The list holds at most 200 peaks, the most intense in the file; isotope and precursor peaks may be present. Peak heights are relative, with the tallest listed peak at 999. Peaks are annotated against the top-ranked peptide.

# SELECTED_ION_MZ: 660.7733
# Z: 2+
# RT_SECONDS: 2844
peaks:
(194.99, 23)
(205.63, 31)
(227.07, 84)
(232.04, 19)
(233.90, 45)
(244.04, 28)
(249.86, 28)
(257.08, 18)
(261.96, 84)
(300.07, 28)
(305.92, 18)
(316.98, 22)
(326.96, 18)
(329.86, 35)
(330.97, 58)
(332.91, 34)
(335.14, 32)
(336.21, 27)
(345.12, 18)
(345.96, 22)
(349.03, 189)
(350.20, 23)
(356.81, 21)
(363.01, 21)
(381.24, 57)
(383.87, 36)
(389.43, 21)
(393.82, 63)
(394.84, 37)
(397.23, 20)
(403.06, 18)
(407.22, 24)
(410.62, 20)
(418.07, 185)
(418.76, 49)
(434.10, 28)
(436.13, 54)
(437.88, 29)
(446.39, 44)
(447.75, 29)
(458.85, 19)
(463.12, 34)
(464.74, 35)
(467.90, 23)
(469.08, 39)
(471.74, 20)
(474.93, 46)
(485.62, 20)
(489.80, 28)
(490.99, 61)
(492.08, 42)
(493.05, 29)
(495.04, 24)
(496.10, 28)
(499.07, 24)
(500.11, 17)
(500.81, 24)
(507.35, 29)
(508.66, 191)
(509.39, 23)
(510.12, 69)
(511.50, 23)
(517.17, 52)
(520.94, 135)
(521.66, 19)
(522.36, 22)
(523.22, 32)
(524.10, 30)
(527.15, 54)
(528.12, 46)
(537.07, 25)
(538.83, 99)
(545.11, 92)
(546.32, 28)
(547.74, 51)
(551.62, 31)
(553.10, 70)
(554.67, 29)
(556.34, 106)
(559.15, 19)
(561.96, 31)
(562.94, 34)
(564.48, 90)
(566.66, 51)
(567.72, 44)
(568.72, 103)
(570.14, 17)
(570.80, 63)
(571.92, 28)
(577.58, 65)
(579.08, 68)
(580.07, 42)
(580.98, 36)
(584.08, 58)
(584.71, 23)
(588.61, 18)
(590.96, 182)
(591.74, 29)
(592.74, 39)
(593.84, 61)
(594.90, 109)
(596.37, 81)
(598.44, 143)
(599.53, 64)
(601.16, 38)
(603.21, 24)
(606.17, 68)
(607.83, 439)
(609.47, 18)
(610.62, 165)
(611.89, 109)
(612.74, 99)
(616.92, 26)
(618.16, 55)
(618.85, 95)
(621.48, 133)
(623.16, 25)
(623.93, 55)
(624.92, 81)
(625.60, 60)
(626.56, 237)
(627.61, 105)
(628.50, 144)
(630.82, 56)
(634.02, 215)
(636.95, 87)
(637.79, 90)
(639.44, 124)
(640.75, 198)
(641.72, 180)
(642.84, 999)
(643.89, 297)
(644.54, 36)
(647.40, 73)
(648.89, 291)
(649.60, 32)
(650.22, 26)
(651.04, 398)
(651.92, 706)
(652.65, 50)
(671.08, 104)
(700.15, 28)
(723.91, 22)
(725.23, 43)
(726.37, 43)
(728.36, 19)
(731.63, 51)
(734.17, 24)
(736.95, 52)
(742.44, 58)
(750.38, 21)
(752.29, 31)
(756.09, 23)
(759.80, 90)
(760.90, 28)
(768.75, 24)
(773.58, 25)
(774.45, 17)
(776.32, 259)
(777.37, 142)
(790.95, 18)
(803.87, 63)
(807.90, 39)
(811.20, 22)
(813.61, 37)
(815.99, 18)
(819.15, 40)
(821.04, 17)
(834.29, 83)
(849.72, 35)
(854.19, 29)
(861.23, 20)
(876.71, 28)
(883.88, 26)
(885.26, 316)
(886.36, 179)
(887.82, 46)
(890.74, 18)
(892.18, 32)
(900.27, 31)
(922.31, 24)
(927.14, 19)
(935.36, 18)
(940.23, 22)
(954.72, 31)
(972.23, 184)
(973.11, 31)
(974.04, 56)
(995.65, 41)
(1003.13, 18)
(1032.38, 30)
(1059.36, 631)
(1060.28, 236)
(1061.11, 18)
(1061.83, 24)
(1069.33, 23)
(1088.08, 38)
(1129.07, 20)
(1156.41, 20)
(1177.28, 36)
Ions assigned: y(3) +FSK at 381.24, y(4) +D at 496.10, y(7) +PEY at 885.26, y(8) +S at 972.23, y(9) +S at 1059.36, b(2) +TC(cam) at 261.96, b(3) +S at 349.03, b(4) +S at 436.13, b(8) at 940.23, b(2)-H2O at 244.04, b(3)-H2O at 330.97, b(4)-H2O at 418.07, b(9)-H2O at 1069.33, p-H2O^2 at 651.92, b(3) 13C at 350.20, y(7) 13C at 886.36, y(8) 13C at 973.11, y(9) 13C at 1060.28
Assignment: TC(cam)SSPEYDFSK [near certain]
Chemical formula: C56H81N13O22S; Monoisotopic mass: 1319.5340 Da; Share of listed intensity explained: 21%; Bond coverage: 5 of 10; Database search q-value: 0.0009; Order not fixed by the main ion series: T1-C2, P5-Y7, F9-K11

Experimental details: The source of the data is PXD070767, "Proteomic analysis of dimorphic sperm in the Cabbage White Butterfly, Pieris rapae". Sample from Pieris rapae rapae. The study characterizes the sperm proteome of the Cabbage White butterfly, comparing fertilizing eupyrene sperm with anucleate apyrene sperm. Sperm morphs were separated by panning from wild-caught adult males, pooled three males per biological replicate (six per morph), and analyzed label-free with technical replicates. Sperm from ejaculatory duct separated by panning in PBS with protease inhibitor, pelleted; tryptic peptides on 50 cm PepMap C18, 240 min gradient, Orbitrap Fusion Lumos DDA positive mode, CID MS2; label-free quantification in Proteome Discoverer 2.4. Conditions of this sample: health: wild-caught adult male. The proteins had been digested by trypsin. The spectra come from Orbitrap Fusion Lumos, and fragmentation was by CID. The fragment scans are low resolution (about ±0.5 m/z).